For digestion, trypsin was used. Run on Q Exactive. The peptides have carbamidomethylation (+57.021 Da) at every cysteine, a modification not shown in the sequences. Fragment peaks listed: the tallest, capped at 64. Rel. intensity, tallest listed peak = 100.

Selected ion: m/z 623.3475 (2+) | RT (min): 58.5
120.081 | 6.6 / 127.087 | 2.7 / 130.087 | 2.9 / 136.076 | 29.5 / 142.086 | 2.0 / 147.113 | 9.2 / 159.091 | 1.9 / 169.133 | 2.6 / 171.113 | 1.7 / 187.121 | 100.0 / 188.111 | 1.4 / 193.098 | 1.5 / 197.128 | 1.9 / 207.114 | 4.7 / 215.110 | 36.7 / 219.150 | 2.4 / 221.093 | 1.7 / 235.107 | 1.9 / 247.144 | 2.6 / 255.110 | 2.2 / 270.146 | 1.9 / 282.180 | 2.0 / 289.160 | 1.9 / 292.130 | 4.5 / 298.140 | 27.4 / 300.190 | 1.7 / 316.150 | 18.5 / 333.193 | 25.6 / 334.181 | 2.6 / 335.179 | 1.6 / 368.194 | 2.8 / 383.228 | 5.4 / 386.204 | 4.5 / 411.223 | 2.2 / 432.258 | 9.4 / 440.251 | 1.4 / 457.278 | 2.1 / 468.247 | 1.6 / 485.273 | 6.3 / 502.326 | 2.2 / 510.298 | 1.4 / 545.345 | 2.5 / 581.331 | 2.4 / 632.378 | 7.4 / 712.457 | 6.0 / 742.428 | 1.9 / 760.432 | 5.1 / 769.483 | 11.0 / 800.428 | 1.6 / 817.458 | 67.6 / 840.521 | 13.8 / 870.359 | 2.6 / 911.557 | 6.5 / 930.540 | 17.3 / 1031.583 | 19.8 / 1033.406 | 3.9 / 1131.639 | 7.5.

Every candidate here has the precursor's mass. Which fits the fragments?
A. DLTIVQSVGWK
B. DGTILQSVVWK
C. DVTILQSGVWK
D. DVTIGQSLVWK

D fits best. The matched b and y ions number 2 for A, 3 for B, 7 for C and 10 for D.

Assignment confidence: 99%
Explained peaks: 130.087 y1-NH3 | 147.113 y1 | 159.091 immonium W | 282.180 internal SLV-H2O | 298.140 b3-H2O | 300.190 internal SLV | 316.150 b3 | 333.193 y2 | 386.204 internal IGQS | 411.223 b4-H2O | 432.258 y3 | 468.247 b5-H2O | 545.345 y4 | 632.378 y5 | 742.428 y6-H2O | 760.432 y6 | 800.428 y7-NH3 | 817.458 y7 | 930.540 y8 | 1031.583 y9
Another precursor seems to contribute: IGYAAGPIELIK (2+), giving 171.113 b2 | 502.326 y4 | 712.457 y6 | 769.483 y7 | 840.521 y8 | 911.557 y9 | 1131.639 y11